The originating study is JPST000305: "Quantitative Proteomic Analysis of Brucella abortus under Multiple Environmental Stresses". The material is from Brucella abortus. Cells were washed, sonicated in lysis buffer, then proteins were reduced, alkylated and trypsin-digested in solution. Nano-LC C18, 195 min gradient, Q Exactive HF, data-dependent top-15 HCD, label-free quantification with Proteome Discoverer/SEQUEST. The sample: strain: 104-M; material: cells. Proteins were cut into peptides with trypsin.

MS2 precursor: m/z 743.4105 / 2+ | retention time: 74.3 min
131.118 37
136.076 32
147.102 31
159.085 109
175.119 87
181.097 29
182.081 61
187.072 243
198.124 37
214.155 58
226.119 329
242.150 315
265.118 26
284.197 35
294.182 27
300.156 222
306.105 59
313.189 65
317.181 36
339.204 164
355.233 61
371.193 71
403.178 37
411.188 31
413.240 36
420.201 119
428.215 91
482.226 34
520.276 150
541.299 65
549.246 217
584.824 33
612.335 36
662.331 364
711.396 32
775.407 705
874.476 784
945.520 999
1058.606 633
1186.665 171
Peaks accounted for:
- y1, 175.12
- b2, 187.07
- internal LQ-CO, 214.16
- internal LQ, 242.15
- internal LAV, 284.20
- b3, 300.16
- internal QLA, 313.19
- internal LQL, 355.23
- internal ELQ, 371.19
- y3-NH3, 403.18
- b4-NH3, 411.19
- y3, 420.20
- b4, 428.22
- b5, 541.30
- y4, 549.25
- y10-H2O²⁺, 584.82
- b6, 612.34
- y5, 662.33
- y6, 775.41
- y7, 874.48
- y8, 945.52
- y9, 1058.61
- y10, 1186.67
Peptide: GELQLAVLIENMR (almost certain)
Precursor mass error: +2.9 ppm; Cleavages seen: 10 of 12; Measured neutral mass: 1484.806 Da; Order not fixed by the main ion series: G1-E2, N11-M12